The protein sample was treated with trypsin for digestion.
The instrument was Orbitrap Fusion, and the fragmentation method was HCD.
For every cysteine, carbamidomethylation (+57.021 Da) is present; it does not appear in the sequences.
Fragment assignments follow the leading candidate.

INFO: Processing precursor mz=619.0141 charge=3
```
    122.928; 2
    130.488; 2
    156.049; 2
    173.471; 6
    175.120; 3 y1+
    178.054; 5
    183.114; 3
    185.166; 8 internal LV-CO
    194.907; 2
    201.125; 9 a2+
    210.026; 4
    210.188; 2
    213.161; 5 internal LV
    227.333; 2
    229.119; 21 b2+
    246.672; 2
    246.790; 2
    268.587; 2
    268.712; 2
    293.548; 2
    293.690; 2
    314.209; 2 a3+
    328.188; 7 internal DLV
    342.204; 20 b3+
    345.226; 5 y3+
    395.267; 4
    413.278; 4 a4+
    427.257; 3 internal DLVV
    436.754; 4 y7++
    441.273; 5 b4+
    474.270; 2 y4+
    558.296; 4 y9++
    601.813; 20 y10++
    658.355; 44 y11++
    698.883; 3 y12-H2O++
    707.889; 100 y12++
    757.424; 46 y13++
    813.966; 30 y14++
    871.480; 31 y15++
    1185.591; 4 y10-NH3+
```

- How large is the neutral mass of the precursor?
  1854.020 Da [(m/z − 1.00728) × 3].

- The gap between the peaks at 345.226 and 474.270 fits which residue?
  Taking the difference yields 129.044, in agreement with glutamate (E), residue mass 129.043.

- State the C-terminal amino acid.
  The residue is arginine (R).

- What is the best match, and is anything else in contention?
  IDLVVLSNELREELGR
Estimated probability: 99%

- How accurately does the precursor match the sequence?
  Referenced to the computed m/z of 619.0143, the error is -0.3 ppm.

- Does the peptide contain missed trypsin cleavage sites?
  n = 1; after R11.

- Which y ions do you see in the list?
  y1, y3, y4, y7, y9, y10, y11, y12, y13, y14 and y15.

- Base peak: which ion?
  mz=707.889; ion=y12++; description=the last 12 residues (VLSNELREELGR), charge 2+